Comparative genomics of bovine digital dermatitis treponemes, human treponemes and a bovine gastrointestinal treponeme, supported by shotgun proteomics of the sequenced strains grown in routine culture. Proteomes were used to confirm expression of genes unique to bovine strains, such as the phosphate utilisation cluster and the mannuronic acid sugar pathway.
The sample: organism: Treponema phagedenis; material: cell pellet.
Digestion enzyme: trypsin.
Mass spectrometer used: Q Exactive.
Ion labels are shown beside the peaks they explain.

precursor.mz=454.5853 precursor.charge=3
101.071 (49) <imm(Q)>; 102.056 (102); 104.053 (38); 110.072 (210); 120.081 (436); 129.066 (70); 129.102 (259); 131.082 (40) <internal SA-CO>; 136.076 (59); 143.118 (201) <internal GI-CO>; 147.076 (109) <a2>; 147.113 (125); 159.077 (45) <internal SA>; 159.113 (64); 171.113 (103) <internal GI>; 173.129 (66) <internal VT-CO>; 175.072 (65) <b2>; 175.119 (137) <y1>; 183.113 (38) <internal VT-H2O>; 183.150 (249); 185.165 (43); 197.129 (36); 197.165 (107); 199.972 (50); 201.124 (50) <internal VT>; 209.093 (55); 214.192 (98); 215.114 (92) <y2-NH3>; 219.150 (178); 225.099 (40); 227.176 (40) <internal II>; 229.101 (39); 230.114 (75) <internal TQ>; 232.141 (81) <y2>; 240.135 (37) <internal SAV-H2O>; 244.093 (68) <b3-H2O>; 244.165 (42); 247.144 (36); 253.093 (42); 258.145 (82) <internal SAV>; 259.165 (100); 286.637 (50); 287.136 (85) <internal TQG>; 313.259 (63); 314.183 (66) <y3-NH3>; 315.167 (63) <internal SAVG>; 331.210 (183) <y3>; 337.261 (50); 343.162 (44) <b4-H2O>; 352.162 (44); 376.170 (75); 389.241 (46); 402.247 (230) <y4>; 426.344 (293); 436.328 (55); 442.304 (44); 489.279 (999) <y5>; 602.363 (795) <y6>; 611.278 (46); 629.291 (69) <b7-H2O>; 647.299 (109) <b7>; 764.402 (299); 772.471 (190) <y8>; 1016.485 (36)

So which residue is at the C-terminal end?
R, that is, arginine.

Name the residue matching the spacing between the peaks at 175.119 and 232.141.
Observed difference: 57.022. Matching residue: glycine (G). Residue mass: 57.021.

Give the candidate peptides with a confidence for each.
SSSVTQGIISAVGR
Assignment confidence: 99%

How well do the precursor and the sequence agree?
The calculated m/z equals 454.5843; accordingly, the error equals +2.2 ppm.

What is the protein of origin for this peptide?
Do family serine endopeptidase (FUT82_02860, A0A0B7GXS8, Treponema phagedenis), residues 213 to 226.

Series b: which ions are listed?
b2 and b7.